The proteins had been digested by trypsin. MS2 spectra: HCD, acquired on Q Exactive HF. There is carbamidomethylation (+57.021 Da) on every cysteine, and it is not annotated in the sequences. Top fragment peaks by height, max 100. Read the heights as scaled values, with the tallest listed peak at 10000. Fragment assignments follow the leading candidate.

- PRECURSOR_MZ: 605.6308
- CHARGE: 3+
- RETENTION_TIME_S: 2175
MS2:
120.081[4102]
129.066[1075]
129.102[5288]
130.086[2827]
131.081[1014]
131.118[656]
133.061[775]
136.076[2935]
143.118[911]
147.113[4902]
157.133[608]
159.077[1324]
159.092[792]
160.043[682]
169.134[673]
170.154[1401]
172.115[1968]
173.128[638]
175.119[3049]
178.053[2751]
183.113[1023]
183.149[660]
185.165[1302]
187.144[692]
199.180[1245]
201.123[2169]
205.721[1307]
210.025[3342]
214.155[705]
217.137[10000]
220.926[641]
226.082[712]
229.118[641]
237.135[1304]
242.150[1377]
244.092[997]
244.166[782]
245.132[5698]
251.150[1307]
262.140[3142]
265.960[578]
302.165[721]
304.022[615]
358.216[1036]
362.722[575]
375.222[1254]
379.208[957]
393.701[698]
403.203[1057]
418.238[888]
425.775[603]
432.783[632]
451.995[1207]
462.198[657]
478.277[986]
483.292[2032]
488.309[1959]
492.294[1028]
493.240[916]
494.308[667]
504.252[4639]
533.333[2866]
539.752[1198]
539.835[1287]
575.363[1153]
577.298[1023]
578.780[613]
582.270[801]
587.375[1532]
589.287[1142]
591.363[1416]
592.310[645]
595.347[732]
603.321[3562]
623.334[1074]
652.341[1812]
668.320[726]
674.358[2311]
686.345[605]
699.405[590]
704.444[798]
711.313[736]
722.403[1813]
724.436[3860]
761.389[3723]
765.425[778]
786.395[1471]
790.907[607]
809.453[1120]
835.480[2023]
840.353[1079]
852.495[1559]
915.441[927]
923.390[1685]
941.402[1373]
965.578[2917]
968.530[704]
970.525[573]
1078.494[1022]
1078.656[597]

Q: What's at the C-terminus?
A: It is arginine (R).

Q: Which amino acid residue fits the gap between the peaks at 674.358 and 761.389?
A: The residue mass of serine (S) is 87.032, which matches the gap of 87.031.

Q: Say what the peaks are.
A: y(1)+ +R (175.12); y(3)+ +NN (403.20); y(4)+ +T (504.25); y(5)+ +V (603.32); y(5)++ (302.17); y(6)+ +A (674.36); y(7)+ +S (761.39); b(5)+ (582.27); b(6)+ +E (711.31); b(7)+ +E (840.35); b(8)+ +T (941.40); b(8)-H2O+ (923.39); b(8)-H2O++ (462.20)

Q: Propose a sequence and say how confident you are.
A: MAEHLEETLSAVTNNR
Estimated confidence: very high

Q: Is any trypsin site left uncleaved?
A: None present.

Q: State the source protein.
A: Eukaryotic translation initiation factor 4E transporter (EIF4ENIF1, Q9NRA8), residues 458 to 473.